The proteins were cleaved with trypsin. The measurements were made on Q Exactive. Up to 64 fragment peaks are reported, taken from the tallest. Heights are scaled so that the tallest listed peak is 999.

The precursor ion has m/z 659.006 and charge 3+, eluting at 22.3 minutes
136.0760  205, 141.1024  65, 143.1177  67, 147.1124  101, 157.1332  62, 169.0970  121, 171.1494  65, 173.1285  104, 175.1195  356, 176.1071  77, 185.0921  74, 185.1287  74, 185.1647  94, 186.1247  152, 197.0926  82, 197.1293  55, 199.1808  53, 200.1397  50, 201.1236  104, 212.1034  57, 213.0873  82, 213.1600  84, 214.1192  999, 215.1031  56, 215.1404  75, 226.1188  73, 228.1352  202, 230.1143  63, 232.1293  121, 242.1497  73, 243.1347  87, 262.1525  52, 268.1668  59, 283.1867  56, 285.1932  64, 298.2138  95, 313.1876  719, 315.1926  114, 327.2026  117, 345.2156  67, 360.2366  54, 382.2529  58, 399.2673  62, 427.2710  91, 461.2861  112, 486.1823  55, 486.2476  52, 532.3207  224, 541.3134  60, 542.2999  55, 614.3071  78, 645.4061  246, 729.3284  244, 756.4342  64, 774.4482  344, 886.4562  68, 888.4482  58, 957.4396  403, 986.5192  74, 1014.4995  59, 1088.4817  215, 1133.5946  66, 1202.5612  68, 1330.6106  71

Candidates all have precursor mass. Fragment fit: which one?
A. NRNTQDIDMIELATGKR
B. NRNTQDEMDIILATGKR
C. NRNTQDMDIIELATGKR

Choose A, NRNTQDIDMIELATGKR. b and y ions with a match: 13 for A, 9 for B and 11 for C.

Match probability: 99%
Explained peaks:
y1+ 175.1195
internal ATG-H2O 212.1034
internal ATG 230.1143
y3+ 360.2366
y4+ 461.2861
b4+ 486.2476
y5+ 532.3207
b5+ 614.3071
y6+ 645.4061
b6+ 729.3284
y7-H2O+ 756.4342
y7+ 774.4482
b8+ 957.4396
b9+ 1088.4817
y10+ 1133.5946
b11+ 1330.6106